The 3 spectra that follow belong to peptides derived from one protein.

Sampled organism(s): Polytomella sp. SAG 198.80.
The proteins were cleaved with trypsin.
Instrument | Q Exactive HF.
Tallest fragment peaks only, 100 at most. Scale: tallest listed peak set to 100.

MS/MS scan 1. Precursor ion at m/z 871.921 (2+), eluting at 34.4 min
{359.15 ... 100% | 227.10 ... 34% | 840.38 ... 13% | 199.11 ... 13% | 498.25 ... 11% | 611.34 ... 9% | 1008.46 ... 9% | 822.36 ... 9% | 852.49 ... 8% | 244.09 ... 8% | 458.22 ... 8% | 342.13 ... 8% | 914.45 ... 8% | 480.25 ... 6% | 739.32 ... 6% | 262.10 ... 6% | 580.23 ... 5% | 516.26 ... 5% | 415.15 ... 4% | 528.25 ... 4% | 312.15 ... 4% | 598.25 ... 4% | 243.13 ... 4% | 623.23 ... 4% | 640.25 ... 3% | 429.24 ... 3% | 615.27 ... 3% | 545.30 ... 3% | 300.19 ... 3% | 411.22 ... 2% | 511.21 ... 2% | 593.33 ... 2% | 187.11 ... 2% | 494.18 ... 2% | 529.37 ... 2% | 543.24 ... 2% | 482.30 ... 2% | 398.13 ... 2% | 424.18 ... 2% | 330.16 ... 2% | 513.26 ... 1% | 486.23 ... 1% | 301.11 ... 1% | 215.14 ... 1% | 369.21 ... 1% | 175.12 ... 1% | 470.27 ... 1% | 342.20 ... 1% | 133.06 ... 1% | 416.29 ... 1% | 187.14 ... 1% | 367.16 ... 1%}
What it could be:
  SVIESINNGEIEVPEN, probability 99%
Assignments:
ion	m/z
y1	133.06
b2	187.11
PE-CO internal	199.11
IE-CO internal	215.14
PE internal	227.10
IE internal	243.13
y2-H2O	244.09
y2	262.10
b3	300.19
NGE internal	301.11
IES-H2O internal	312.15
IES internal	330.16
y3-NH3	342.13
VIE internal	342.20
y3	359.15
b4-H2O	411.22
NNGE internal	415.15
y4	458.22
b5-H2O	498.25
b5	516.26
b6-H2O	611.34
b9	914.45

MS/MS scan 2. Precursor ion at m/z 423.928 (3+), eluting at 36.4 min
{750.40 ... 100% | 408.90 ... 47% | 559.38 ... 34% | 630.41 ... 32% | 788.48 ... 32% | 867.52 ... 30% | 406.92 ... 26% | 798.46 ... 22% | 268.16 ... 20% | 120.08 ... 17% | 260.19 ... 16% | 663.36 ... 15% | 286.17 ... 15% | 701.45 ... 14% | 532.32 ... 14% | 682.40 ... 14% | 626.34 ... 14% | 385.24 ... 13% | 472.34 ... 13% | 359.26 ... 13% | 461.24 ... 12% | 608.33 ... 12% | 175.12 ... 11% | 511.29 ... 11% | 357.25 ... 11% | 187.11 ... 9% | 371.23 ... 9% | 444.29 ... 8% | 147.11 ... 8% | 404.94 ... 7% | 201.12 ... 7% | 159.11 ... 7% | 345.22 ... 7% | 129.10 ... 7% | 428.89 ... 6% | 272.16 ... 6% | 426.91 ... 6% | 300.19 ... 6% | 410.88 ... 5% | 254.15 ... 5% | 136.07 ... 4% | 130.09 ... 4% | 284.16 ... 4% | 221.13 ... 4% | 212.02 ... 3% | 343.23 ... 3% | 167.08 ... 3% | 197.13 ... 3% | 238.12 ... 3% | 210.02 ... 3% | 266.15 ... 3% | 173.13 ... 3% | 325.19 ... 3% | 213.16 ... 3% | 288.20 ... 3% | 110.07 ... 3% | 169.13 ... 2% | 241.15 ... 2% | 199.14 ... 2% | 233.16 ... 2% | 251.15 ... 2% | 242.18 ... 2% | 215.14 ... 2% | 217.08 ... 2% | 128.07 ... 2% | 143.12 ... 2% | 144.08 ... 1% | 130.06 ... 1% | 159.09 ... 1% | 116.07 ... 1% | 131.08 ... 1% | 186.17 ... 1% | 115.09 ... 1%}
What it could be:
  VSVVPSAASLVIK, probability 99%
Assignments:
ion	m/z
y1-H2O	129.10
y1-NH3	130.09
y1	147.11
a2	159.11
b2	187.11
y2-H2O	242.18
ASL-H2O internal	254.15
y2	260.19
VPS-H2O internal	266.15
b3-H2O	268.16
ASL internal	272.16
VPS internal	284.16
b3	286.17
SLV internal	300.19
a4	357.25
y3	359.26
ASLV internal	371.23
b4	385.24
y4	472.34
y5	559.38
y6	630.41
y7	701.45
y8	788.48
y9-H2O	867.52

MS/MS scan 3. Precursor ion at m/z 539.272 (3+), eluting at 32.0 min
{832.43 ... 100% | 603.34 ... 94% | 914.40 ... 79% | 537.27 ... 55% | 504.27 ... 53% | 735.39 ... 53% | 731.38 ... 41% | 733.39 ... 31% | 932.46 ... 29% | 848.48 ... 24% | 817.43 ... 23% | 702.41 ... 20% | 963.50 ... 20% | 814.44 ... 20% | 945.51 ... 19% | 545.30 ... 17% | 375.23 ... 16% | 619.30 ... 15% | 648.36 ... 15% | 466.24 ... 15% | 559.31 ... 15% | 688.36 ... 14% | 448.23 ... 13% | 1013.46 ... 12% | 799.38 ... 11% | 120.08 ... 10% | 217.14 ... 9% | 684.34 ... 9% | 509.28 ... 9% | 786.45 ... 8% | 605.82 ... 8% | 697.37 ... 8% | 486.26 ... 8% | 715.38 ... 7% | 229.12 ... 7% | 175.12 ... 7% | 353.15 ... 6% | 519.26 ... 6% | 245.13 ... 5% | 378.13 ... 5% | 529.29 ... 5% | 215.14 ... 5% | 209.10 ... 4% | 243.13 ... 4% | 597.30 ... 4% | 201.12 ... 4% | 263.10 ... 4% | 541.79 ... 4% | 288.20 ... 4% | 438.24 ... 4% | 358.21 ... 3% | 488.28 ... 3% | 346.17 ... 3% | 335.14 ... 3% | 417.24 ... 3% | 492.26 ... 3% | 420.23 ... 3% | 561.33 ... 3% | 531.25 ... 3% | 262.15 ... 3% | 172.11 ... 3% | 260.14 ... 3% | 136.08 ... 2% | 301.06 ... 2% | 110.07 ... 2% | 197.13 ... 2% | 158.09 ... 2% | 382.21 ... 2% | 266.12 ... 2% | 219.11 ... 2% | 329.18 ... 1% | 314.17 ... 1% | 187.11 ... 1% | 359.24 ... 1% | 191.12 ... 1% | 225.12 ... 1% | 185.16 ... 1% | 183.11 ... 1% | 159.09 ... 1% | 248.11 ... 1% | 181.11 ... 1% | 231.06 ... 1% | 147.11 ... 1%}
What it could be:
  HAGSIAFDDVVEISR, probability 99%
Assignments:
ion	m/z
imm. H	110.07
imm. F	120.08
y1-NH3	158.09
y1	175.12
a2	181.11
SI-H2O internal	183.11
AF-CO internal	191.12
SI internal	201.12
b2	209.10
EI-CO internal	215.14
AF internal	219.11
EI-H2O internal	225.12
VE internal	229.12
DD internal	231.06
EI internal	243.13
y2-NH3	245.13
b3-H2O	248.11
b6-H2O 2+	260.14
y2	262.15
FD internal	263.10
b3	266.12
DVV internal	314.17
AGSI internal	329.18
b4-H2O	335.14
b4	353.15
y3-NH3	358.21
y3	375.23
FDD internal	378.13
a5	438.24
b5-H2O	448.23
b5	466.24
y4-H2O	486.26
y4	504.27
a6	509.28
b6-H2O	519.26
y9-H2O 2+	531.25
b6	537.27
y5	603.34
b7	684.34
y6	702.41
b8	799.38
y7	817.43
b9	914.40
y8	932.46
b10	1013.46

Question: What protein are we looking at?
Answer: 60S ribosomal protein L12 (PPAR00522_LOCUS17377, A0A7S0YN76, Polytomella parva).

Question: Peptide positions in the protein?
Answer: VSVVPSAASLVIK (72-84), HAGSIAFDDVVEISR (101-115), SVIESINNGEIEVPEN (151-166).

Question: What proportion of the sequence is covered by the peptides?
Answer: In residues: 44 of 166, or 27%.